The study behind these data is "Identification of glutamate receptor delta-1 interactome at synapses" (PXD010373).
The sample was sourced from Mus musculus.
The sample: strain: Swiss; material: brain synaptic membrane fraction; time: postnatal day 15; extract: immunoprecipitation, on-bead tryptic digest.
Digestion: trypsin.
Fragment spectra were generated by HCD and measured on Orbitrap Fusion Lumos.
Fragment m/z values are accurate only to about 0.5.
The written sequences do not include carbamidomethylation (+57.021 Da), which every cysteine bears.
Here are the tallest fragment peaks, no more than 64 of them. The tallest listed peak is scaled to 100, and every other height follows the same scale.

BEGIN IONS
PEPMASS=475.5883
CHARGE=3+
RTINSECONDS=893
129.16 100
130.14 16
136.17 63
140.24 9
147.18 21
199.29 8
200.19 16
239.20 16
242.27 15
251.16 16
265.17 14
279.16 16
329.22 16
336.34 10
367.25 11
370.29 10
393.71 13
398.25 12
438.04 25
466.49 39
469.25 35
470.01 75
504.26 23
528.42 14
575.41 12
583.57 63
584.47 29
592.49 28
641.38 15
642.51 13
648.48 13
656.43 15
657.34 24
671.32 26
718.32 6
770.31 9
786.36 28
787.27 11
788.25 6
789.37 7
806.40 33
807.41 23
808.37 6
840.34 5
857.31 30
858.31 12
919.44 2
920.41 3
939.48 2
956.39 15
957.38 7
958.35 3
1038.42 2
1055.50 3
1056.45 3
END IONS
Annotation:
147.18  y1+ +K
398.25  y3+ +HN
641.38  y5+ +QD
770.31  y6+ +E
857.31  y7+ +S
956.39  y8+ +V
1055.50  y9+ +V
528.42  y9++
592.49  y10++ +Q
656.43  y11++ +K
438.04  y11+++
242.27  b2+ +LK
370.29  b3+ +Q
469.25  b4+ +V
129.16  y1-H2O+
840.34  y7-NH3+
858.31  y7+ 13C
957.38  y8+ 13C
Leading candidate: LKQVVSEQDHNK
Assignment confidence: confident, 99%
Precursor error: +0.8 ppm
Matched intensity: 36%
Protein match: Oxysterol-binding protein-related protein 6 (Osbpl6, Q8BXR9)
Protein positions: 428-439
Organism: Mus musculus
Measured neutral mass: 1423.743 Da